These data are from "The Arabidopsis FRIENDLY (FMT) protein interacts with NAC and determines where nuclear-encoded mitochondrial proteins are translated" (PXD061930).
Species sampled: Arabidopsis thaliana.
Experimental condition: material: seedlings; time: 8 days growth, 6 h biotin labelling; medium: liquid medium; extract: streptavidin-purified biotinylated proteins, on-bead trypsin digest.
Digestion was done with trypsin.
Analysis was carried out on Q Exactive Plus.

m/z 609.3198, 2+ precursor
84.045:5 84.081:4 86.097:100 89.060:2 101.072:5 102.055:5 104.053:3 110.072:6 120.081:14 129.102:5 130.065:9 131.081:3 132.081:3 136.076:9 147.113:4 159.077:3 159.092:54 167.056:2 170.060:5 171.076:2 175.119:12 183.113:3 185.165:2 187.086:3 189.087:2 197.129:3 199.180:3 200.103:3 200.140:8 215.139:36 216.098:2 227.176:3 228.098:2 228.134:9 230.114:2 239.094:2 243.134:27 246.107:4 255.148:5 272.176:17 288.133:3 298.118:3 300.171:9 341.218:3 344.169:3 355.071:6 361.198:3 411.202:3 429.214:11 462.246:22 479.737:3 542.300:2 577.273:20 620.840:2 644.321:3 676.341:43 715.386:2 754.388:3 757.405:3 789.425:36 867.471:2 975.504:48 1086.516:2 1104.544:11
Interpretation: IEWLVDTWR
Probability: 0.99
Alternative assignments: none
Modified residues: none; Chemical formula: C58H84N14O15; Monoisotopic mass: 1216.6241 Da; Precursor mass error: +0.8 ppm; Intensity explained: 74%; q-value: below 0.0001; Observed mass: 1216.625 Da; Order taken from the database: none
Marked peaks:
84.045 5 imm. E-H2O
84.081 4 n/a
86.097 100 imm. L/I
89.060 2 n/a
101.072 5 n/a
102.055 5 imm. E
104.053 3 n/a
110.072 6 n/a
120.081 14 n/a
129.102 5 n/a
130.065 9 n/a
131.081 3 n/a
132.081 3 n/a
136.076 9 n/a
147.113 4 n/a
159.077 3 n/a
159.092 54 imm. W
167.056 2 n/a
170.060 5 n/a
171.076 2 n/a
175.119 12 y1+
183.113 3 n/a
185.165 2 n/a
187.086 3 n/a
189.087 2 n/a
197.129 3 n/a
199.180 3 n/a
200.103 3 n/a
200.140 8 n/a
215.139 36 a2+
216.098 2 n/a
227.176 3 n/a
228.098 2 n/a
228.134 9 n/a
230.114 2 n/a
239.094 2 n/a
243.134 27 b2+
246.107 4 n/a
255.148 5 n/a
272.176 17 int WL-CO
288.133 3 int TW
298.118 3 n/a
300.171 9 int WL
341.218 3 n/a
344.169 3 y2-NH3+
355.071 6 n/a
361.198 3 y2+
411.202 3 b3-H2O+
429.214 11 b3+
462.246 22 y3+
479.737 3 n/a
542.300 2 b4+
577.273 20 y4+
620.840 2 n/a
644.321 3 n/a
676.341 43 y5+
715.386 2 n/a
754.388 3 n/a
757.405 3 n/a
789.425 36 y6+
867.471 2 n/a
975.504 48 y7+
1086.516 2 n/a
1104.544 11 y8+